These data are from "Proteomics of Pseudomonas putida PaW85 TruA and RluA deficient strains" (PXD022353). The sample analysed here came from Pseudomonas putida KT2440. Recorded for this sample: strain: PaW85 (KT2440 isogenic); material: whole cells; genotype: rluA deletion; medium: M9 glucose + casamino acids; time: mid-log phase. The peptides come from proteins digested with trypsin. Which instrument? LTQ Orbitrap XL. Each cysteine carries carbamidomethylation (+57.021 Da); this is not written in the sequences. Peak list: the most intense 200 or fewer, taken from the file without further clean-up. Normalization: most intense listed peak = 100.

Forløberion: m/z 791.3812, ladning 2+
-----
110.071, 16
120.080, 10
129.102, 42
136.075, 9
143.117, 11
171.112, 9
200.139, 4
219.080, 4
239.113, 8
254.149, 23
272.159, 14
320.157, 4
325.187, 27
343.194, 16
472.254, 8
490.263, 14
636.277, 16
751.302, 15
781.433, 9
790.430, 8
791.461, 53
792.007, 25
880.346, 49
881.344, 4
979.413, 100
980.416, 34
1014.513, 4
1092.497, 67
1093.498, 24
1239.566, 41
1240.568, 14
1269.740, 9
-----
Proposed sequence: GITAFIVEDTEACR - confident
Precursor error: -1.6 ppm | Bonds covered: 8 of 13 | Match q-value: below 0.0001 | Organism: Pseudomonas putida | Precursor neutral mass: 1580.748 Da
Ions assigned:
immonium F: 120.080
a2: 143.117
b2: 171.112
b3-H2O: 254.149
b3: 272.159
int. TAF: 320.157
b4-H2O: 325.187
b4: 343.194
b5-H2O: 472.254
b5: 490.263
y5: 636.277
y6: 751.302
y7: 880.346
y7+i: 881.344
y8: 979.413
y8+i: 980.416
y9: 1092.497
y9+i: 1093.498
y10: 1239.566
y10+i: 1240.568